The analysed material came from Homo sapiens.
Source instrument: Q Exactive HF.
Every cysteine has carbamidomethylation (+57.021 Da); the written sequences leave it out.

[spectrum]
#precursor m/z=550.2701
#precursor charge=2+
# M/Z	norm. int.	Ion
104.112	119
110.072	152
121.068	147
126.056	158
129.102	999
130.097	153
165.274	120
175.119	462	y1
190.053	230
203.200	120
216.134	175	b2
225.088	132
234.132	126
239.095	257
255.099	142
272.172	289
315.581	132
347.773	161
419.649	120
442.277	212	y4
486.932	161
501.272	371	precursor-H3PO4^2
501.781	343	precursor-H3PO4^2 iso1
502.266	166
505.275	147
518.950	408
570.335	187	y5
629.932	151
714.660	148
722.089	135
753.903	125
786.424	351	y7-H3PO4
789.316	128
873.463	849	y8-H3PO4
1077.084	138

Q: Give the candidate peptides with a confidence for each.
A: KSFS[+79.9663]QPGLR 98%